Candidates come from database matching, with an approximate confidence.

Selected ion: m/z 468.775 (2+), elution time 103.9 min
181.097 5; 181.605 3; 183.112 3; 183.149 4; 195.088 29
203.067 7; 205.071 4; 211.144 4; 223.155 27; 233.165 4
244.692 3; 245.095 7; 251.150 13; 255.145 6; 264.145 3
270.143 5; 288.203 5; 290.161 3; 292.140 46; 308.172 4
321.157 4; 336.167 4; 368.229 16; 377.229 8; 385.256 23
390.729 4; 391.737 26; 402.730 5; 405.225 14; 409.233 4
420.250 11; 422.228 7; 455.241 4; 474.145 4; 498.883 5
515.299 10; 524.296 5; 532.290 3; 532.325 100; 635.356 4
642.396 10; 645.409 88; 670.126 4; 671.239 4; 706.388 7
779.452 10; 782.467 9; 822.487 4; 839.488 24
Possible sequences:
1) PGHIFPLR - 0.99
Modifications: none
Theoretical neutral mass: 935.5341 Da
Bond coverage: 6 of 7
Taxon: Chlorobaculum tepidum
Stretches of unproven order: L7-R8
Assigned peaks: 288.203 [y_2], 385.256 [y_3], 532.325 [y_4], 645.409 [y_5], 782.467 [y_6], 391.737 [y_6²⁺], 839.488 [y_7], 420.250 [y_7²⁺], 292.140 [b_3], 405.225 [b_4], 368.229 [y_3-NH3], 515.299 [y_4-NH3], 264.145 [a_3], 377.229 [a_4], 183.149 [int. PL-CO], 195.088 [int. GH], 211.144 [int. PL], 223.155 [int. HI-CO], 251.150 [int. HI], 308.172 [int. GHI], 455.241 [int. GHIF]

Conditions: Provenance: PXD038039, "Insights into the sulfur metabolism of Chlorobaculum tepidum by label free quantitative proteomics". The origin of the sample is Chlorobaculum tepidum TLS. Sample conditions: material: whole cell lysate; time: 40 hours post incubation. The peptides result from digestion with trypsin. Spectra were acquired by HCD fragmentation.